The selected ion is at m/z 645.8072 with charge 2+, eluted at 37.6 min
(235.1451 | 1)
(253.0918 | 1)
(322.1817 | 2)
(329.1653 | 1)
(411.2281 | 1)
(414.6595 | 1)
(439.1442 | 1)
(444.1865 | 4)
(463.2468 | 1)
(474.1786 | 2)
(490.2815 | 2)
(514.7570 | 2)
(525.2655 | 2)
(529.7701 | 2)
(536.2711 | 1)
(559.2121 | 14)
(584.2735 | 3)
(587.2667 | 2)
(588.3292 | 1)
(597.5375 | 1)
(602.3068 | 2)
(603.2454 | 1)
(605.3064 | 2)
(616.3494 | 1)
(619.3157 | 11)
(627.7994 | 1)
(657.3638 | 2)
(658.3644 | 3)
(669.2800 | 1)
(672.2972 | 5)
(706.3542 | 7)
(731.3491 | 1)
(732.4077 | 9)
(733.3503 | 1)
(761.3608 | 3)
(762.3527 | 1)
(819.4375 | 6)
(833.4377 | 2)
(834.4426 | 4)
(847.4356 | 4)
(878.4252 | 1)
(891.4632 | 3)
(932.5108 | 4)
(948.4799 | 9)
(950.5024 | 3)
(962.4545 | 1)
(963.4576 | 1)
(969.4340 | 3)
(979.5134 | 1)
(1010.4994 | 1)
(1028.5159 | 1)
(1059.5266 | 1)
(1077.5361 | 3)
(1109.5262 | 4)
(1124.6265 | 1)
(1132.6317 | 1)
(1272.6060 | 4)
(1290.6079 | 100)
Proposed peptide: no peptide assigned

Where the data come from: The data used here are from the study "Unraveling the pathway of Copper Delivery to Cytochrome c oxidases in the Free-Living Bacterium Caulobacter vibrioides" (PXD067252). Sampled organism(s): Caulobacter vibrioides NA1000. Sample details: strain: NA1000; material: whole cells. Digestion was done with trypsin. Measurements were performed with timsTOF Pro as the instrument.